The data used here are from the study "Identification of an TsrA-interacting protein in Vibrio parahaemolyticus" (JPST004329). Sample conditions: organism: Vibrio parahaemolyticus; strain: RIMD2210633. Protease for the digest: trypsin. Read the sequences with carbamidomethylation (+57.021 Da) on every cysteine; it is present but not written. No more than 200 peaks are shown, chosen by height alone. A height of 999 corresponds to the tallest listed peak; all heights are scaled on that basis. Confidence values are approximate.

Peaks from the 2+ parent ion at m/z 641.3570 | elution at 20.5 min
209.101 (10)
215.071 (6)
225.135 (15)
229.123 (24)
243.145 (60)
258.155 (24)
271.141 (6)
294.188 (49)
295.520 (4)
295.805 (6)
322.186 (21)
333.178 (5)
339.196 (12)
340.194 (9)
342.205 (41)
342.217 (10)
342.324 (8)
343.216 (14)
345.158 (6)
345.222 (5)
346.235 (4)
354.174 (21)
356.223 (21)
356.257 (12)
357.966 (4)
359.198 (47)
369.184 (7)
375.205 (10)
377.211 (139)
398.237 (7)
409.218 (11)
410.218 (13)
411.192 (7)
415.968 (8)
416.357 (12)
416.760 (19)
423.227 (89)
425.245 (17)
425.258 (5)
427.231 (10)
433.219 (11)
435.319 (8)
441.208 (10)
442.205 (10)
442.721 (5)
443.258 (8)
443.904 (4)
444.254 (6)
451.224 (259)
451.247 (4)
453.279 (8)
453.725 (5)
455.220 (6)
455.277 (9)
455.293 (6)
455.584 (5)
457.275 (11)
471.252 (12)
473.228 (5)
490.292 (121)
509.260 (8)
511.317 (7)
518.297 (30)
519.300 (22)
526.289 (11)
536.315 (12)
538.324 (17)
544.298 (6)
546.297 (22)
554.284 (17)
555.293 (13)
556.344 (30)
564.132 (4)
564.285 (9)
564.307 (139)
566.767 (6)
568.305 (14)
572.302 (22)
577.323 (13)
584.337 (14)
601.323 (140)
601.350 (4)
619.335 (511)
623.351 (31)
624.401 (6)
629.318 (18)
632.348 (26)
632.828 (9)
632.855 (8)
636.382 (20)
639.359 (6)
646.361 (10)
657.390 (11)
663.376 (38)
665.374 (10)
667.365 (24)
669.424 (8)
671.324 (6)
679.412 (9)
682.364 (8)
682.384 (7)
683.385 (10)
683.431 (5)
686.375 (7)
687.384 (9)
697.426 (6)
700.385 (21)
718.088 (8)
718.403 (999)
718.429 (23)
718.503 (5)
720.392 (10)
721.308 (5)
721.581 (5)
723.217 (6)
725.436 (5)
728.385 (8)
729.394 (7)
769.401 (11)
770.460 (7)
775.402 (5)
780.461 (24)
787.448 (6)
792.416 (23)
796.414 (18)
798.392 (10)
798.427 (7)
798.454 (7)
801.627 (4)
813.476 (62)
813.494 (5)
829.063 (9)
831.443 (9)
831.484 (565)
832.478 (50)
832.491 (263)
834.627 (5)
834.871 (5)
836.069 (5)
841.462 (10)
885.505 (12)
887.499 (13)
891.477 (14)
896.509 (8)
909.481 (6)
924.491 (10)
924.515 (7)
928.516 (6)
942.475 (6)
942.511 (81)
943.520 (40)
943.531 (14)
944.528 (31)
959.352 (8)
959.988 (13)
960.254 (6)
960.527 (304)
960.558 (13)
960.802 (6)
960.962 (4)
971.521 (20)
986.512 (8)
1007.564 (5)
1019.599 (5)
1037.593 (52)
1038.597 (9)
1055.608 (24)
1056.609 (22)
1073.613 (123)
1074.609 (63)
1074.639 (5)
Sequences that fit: {"[Gln->pyro-Glu]-QPLELVELTEK": "very high"}
Mods: cyclisation to pyroglutamate on the N-terminus | Calculated monoisotopic mass: 1280.6864 Da | Intensity explained: 75% | Bonds covered: 7 of 10 | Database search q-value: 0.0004 | Stretches of unproven order: Q1-P2, T9-K11
Assignments: 294.188 [a3], 342.205 [internal ELV], 356.223 [internal LEL], 359.198 [y3-H2O], 377.211 [y3], 423.227 [a4], 433.219 [b4-H2O], 451.224 [b4], 455.293 [internal LELV], 473.228 [internal ELTE], 490.292 [y4], 536.315 [a5], 546.297 [b5-H2O], 564.307 [b5], 577.323 [y10-NH3 2+], 601.323 [y5-H2O], 619.335 [y5], 632.348 [parent-H2O 2+], 632.855 [parent-H2O 2+ iso1], 646.361 [b6-NH3], 663.376 [b6], 700.385 [y6-H2O], 718.403 [y6], 775.402 [b7-NH3], 792.416 [b7], 813.476 [y7-H2O], 831.484 [y7], 832.491 [y7 iso1], 887.499 [b8-H2O], 942.511 [y8-H2O], 943.520 [y8-H2O iso1], 944.528 [y8-H2O iso2], 960.527 [y8], 1055.608 [y9-H2O], 1056.609 [y9-H2O iso1], 1073.613 [y9], 1074.609 [y9 iso1]